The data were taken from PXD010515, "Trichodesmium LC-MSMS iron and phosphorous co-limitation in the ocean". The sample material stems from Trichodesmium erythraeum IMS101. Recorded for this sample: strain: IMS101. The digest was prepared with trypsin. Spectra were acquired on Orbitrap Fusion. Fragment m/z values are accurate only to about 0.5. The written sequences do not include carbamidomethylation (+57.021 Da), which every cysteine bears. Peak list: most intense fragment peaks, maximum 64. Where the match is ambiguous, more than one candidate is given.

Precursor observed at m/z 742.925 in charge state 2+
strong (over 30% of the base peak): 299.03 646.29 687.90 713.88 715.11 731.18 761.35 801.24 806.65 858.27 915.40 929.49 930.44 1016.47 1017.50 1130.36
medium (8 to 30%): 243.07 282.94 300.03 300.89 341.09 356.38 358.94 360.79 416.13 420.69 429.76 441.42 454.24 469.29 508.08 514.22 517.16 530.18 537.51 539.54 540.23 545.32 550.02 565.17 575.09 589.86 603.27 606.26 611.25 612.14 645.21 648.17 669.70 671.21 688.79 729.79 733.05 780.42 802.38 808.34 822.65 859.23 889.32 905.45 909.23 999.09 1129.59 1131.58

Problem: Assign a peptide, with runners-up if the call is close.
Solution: INQLSPTVSEIRK
Estimated confidence: secure, 99%

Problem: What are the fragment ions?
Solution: 416.13 -> y3, 545.32 -> y4, 731.18 -> y6, 929.49 -> y8, 1016.47 -> y9, 1129.59 -> y10, 469.29 -> b4, 930.44 -> y8 iso1, 1017.50 -> y9 iso1